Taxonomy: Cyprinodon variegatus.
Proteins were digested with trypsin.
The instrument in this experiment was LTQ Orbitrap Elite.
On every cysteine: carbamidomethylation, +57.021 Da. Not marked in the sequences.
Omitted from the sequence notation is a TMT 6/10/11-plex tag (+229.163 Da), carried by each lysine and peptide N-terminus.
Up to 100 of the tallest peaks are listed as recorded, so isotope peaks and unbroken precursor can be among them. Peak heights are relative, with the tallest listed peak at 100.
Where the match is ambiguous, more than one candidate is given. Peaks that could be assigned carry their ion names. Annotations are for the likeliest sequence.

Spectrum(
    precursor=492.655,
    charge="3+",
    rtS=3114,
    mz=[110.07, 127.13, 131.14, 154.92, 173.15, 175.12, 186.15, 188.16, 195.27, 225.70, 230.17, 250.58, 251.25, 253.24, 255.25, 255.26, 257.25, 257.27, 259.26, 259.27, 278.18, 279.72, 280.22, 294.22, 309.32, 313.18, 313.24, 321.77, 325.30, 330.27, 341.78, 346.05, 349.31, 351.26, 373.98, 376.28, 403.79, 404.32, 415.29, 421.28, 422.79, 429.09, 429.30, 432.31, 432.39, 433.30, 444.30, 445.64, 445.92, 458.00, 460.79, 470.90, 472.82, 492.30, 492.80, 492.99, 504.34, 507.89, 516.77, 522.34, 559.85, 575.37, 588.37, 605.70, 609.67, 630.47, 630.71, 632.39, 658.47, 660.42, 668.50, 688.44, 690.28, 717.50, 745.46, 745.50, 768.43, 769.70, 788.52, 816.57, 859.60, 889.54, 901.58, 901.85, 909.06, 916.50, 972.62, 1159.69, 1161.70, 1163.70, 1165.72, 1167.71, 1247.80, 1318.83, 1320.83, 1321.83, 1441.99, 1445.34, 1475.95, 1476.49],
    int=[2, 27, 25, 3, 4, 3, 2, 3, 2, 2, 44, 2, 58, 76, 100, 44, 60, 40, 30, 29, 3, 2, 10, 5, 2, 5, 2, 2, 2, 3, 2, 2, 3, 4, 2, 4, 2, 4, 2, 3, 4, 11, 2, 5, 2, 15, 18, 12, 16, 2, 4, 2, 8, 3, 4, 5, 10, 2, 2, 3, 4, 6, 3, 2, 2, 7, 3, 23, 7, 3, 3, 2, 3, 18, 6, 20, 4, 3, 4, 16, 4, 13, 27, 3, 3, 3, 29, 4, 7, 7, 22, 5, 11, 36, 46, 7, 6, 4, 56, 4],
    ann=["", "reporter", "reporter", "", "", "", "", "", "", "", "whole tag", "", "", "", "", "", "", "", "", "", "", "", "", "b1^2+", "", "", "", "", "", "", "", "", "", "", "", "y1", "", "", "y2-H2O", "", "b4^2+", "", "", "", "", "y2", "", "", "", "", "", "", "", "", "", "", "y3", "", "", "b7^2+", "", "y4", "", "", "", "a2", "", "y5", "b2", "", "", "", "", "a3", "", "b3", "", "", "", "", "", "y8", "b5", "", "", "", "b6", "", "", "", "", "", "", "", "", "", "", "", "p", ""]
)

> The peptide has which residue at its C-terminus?
Lysine (K).

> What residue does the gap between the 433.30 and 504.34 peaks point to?
The observed gap, 71.04, agrees with the residue mass of alanine (A), 71.04.

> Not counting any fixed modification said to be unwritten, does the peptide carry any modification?
Nope.

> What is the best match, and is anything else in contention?
KASVGAAGK
Confidence in the match: near certain

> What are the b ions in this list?
b1, b2, b3, b4, b5, b6 and b7.

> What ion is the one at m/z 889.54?
The annotation at m/z 889.54 is y8, which stands for the last 8 residues (ASVGAAGK), charge 1+.

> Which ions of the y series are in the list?
y1, y2, y3, y4, y5 and y8.

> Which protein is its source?
40S ribosomal protein S24 (A0A3Q2D381), residues 122 to 130; the same sequence is also encoded elsewhere (other genes: 2).